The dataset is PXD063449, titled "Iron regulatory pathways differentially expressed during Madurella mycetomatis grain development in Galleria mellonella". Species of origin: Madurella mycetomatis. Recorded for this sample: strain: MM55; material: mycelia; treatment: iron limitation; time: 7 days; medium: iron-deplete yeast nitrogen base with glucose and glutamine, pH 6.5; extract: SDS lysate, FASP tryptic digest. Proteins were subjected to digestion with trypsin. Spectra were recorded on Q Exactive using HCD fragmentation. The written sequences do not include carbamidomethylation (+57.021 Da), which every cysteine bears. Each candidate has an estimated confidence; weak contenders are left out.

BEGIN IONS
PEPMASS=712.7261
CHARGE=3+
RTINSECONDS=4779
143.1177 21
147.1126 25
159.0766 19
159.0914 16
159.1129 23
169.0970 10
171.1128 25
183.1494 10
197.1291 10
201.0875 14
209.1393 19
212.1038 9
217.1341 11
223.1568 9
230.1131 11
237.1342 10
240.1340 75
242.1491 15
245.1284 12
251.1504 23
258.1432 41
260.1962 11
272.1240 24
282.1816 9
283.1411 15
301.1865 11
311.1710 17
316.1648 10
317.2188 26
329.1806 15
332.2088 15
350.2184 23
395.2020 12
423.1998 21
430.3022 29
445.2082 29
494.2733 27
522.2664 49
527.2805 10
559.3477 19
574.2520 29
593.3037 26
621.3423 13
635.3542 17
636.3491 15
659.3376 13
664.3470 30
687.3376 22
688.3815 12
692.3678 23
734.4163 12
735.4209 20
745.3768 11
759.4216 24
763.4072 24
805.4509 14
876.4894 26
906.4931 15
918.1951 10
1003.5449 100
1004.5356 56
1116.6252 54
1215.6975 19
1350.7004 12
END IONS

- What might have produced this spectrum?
  ASVAAVGDLHVLPFAEELGLK
Probability: 99%
Alternatives: none close

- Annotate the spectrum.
  147.1126 -> y1+, 260.1962 -> y2+, 317.2188 -> y3+, 159.1129 -> y3++, 430.3022 -> y4+, 559.3477 -> y5+, 688.3815 -> y6+, 759.4216 -> y7+, 906.4931 -> y8+, 1003.5449 -> y9+, 1116.6252 -> y10+, 1215.6975 -> y11+, 159.0766 -> b2+, 258.1432 -> b3+, 329.1806 -> b4+, 240.1340 -> b3-H2O+, 311.1710 -> b4-H2O+, 301.1865 -> a4+, 242.1491 -> int. VAA, 272.1240 -> int. VGD, 316.1648 -> int. PFA, 350.2184 -> int. LHV, 423.1998 -> int. GDLH, 445.2082 -> int. PFAE, 574.2520 -> int. PFAEE, 687.3376 -> int. PFAEEL